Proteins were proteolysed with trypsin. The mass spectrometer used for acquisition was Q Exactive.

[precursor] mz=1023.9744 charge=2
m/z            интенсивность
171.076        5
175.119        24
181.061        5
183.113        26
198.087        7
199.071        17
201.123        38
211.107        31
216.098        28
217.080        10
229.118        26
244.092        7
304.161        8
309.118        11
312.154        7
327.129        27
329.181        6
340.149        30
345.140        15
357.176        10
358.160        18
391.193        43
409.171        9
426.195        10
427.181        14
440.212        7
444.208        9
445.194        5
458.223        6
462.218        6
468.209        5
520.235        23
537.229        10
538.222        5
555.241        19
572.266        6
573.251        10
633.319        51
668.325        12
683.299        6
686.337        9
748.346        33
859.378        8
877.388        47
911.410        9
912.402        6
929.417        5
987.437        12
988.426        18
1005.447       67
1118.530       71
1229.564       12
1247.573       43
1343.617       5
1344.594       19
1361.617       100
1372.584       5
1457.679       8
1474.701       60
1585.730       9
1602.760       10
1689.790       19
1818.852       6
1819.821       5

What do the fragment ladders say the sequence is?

The neutral mass is 2045.934 Da for the 2+ precursor at m/z 1023.9744.

y fragments, read from the C-terminus, starting with one water and one proton (19.018):
y1 175.119: +156.101 = R
y2 304.161: +129.042 = E
y3 391.193: +87.032 = S
y4 520.235: +129.042 = E
y5 633.319: +113.084 = L/I
y6 748.346: +115.027 = D
y7 877.388: +129.042 = E
y8 1005.447: +128.059 = Q
y9 1118.530: +113.083 = L/I
y10 1247.573: +129.043 = E
y11 1361.617: +114.044 = N
y12 1474.701: +113.084 = L/I
y13 1602.760: +128.059 = Q
y14 1689.790: +87.030 = S
From the final y ion to the full peptide (MH+): 357.15 = a gap of unknown composition

b ladder as read from the N-terminus, with a proton (1.007) as the base:
b2 229.118: +228.111 = a gap, perhaps D + L/I, or E + V, or M + P
b3 358.160: +129.042 = E
b4 445.194: +87.034 = S
b5 573.251: +128.057 = Q
b6 686.337: +113.086 = L/I
b8 929.417: +243.080 = a gap, perhaps D + Q, or E + N

So far the sequence reads {228.111}ESQLNELQEDLESER, with masses in place of the unread parts. L stands for leucine or isoleucine, which have the same mass.

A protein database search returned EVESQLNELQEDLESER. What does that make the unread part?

- EV: calculated 228.111, observed 228.111
Whole peptide: calculated 2045.939 Da, measured 2045.934.

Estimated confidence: very high
Ion assignments: y1 (175.119), int SQ-H2O (198.087), int ES-H2O (199.071), a2 (201.123), b2-H2O (211.107), int SQ (216.098), int ES (217.080), b2 (229.118), int NE (244.092), y2 (304.161), int ESQ-H2O (327.129), int SQL (329.181), b3-H2O (340.149), int ESQ (345.140), int LNE (357.176), b3 (358.160), y3 (391.193), b4-H2O (427.181), int VESQ (444.208), b4 (445.194), int ESQL (458.223), y4 (520.235), b5-H2O (555.241), b5 (573.251), y5 (633.319), b6-H2O (668.325), b6 (686.337), y6 (748.346), y7-H2O (859.378), y7 (877.388), b8-H2O (911.410), b8-NH3 (912.402), b8 (929.417), y8-H2O (987.437), y8-NH3 (988.426), y8 (1005.447), y9 (1118.530), y10-H2O (1229.564), y10 (1247.573), y11-H2O (1343.617), y11-NH3 (1344.594), y11 (1361.617), y12-NH3 (1457.679), y12 (1474.701), y13-NH3 (1585.730), y13 (1602.760), y14 (1689.790)